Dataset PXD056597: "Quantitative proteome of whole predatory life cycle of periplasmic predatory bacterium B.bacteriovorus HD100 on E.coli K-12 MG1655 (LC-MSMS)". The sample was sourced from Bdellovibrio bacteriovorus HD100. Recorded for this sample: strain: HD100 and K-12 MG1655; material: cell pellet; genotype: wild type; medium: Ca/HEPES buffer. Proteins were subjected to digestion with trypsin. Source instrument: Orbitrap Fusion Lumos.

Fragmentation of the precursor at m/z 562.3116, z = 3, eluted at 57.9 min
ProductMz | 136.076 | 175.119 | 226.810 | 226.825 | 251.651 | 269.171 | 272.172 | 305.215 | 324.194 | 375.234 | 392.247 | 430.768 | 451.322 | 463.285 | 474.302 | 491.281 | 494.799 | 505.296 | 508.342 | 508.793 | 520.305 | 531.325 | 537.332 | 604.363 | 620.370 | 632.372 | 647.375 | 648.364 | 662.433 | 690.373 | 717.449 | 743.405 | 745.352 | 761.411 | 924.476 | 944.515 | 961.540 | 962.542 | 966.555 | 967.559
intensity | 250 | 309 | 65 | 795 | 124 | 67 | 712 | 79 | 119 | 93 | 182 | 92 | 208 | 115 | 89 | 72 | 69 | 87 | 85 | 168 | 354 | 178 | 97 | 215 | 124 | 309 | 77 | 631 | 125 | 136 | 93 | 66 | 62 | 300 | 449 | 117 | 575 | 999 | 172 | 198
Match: [TMTpro]-SQQLYETGVSLR (99%)
Mods: a TMTpro tag on the N-terminus
Theoretical neutral mass: 1683.9116 Da
Mass error: +0.8 ppm
Bond coverage: 10 of 11
Species: Bdellovibrio bacteriovorus
Neutral mass: 1683.913 Da
Fragment ions: 136.076 imm. Y; 175.119 y(1); 305.215 tag ion; 375.234 y(3); 392.247 b(1); 474.302 y(4); 520.305 b(2); 531.325 y(5); 620.370 a(3); 632.372 y(6); 648.364 b(3); 743.405 y(7)-H2O; 761.411 y(7); 924.476 y(8)